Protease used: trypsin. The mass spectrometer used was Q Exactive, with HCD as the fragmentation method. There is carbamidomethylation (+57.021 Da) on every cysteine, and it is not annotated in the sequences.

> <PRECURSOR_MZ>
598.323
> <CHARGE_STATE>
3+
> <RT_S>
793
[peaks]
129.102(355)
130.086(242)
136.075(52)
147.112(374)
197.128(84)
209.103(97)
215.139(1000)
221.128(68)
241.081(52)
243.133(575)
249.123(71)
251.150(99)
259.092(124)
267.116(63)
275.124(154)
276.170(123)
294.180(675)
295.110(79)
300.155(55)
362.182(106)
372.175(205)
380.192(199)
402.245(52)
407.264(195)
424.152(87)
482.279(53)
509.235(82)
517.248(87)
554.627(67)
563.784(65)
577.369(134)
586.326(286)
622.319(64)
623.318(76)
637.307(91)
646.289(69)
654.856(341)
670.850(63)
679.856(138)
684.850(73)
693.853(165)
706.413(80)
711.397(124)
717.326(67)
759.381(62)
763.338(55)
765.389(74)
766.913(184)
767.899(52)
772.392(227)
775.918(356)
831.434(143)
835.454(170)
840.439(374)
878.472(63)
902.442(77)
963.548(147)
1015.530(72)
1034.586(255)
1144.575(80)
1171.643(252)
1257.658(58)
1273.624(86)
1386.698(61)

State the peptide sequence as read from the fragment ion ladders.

The precursor ion at m/z 598.323 carries charge 3+, so its neutral mass is 1791.947 Da.

y series, C-terminal residue first, counted from water plus a proton (19.018):
y1 147.112: +128.094 = K
y2 294.180: +147.068 = F
y3 407.264: +113.084 = L/I
y5 577.369: +170.105 = possibly A + V, or G + L/I
y6 706.413: +129.044 = E
y7 835.454: +129.041 = E
y8 963.548: +128.094 = K
y9 1034.586: +71.038 = A
y10 1171.643: +137.057 = H
MH+ exceeds the last y ion by 621.31, corresponding to residues left unassigned

b-ion ladder, read starting at the N-terminus, from a single proton (1.007):
b2 243.133: +242.126 = possibly E + L/I, or K + N
b3 372.175: +129.042 = E
b5 622.319: +250.144 = possibly H + L/I
b6 759.381: +137.062 = H
b? 1273.624: +514.243 = residues left unassigned
b? 1386.698: +113.074 = L/I
From the last b ion to the whole peptide (MH+, less water): 388.25 = residues left unassigned

b 1273.624 plus y 577.369 differs from the neutral mass plus two protons by 57.03 = G

Together the steps give (242.126 Da)E(250.144 Da)HAKEEGLLFK, with each open stretch written as its mass. L = Leu or Ile.

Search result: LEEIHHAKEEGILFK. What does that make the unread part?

242.126 = LE (calculated 242.127)
250.144 = IH (calculated 250.143)
Calculated mass 1791.952 Da; observed 1791.947 Da.

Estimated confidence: 0.99
What each peak is:
| m/z | ion |
|---|---|
| 129.102 | y1-H2O |
| 130.086 | y1-NH3 |
| 147.112 | y1 |
| 209.103 | int(HA) |
| 215.139 | a2 |
| 241.081 | int(EE-H2O) |
| 243.133 | b2 |
| 251.150 | int(IH) |
| 259.092 | int(EE) |
| 275.124 | int(HH) |
| 276.170 | y2-H2O |
| 294.180 | y2 |
| 300.155 | int(EGI) |
| 372.175 | b3 |
| 380.192 | b6²⁺ |
| 407.264 | y3 |
| 482.279 | y8²⁺ |
| 509.235 | int(EEIH) |
| 517.248 | int(EIHH) |
| 577.369 | y5 |
| 586.326 | y10²⁺ |
| 622.319 | b5 |
| 637.307 | b11²⁺ |
| 654.856 | y11²⁺ |
| 684.850 | b12-H2O²⁺ |
| 693.853 | b12²⁺ |
| 706.413 | y6 |
| 711.397 | y12²⁺ |
| 759.381 | b6 |
| 766.913 | y13-H2O²⁺ |
| 775.918 | y13²⁺ |
| 831.434 | y14-H2O²⁺ |
| 835.454 | y7 |
| 840.439 | y14²⁺ |
| 963.548 | y8 |
| 1034.586 | y9 |
| 1171.643 | y10 |
| 1273.624 | b11 |
| 1386.698 | b12 |